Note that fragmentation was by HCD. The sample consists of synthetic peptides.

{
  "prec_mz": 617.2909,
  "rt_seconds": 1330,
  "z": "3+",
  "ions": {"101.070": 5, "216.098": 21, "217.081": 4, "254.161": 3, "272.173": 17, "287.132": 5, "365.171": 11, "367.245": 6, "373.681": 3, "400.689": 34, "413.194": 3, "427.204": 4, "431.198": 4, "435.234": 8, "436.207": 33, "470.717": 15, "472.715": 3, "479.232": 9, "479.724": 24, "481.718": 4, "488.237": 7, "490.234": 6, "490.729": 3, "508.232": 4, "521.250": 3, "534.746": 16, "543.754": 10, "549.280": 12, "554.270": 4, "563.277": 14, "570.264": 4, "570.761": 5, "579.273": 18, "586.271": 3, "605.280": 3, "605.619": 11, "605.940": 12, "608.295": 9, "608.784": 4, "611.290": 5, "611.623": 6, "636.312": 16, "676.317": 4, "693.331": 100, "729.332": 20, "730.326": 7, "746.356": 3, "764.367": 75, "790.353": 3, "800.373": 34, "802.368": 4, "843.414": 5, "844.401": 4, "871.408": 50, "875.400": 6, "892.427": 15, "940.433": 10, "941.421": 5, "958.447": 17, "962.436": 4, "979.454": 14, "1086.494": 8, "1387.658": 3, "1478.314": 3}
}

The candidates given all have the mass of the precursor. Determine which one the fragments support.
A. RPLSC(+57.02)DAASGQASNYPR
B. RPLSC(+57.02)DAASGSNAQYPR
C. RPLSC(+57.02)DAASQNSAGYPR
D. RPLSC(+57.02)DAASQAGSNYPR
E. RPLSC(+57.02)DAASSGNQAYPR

The answer is RPLSC(+57.02)DAASQAGSNYPR, option D. Matched fragment ions of the b and y series: 18 for A, 17 for B, 18 for C, 22 for D and 16 for E.

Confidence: 99%
Fragment annotation:
- 693.331: y6
- 764.367: y7
- 871.408: b8
- 400.689: b7^2+
- 800.373: b7
- 436.207: b8^2+
- 479.724: b9^2+
- 216.098: internal SQ
- 729.332: b6
- 579.273: b11^2+
- 272.173: y2
- 958.447: b9
- 534.746: b10-18^2+
- 636.312: y5
- 892.427: y8
- 470.717: b9-18^2+
- 979.454: y9
- 549.280: y4
- 365.171: b6^2+
- 543.754: b10^2+
- 940.433: b9-18
- 1086.494: b10
- 435.234: y3
- 611.623: precursor-17^3+
- 875.400: y8-17
- 490.234: y9^2+
- 367.245: b3
- 941.421: b9-17
- 843.414: a8
- 611.290: precursor-18^3+
- 101.070: immonium Q
- 287.132: internal ASQ
- 570.761: b11-17^2+
- 427.204: b8-18^2+
- 570.264: b11-18^2+
- 962.436: y9-17
- 481.718: y9-17^2+
- 373.681: y7-18^2+
- 746.356: y7-18
- 790.353: y15-17^2+
- 254.161: b2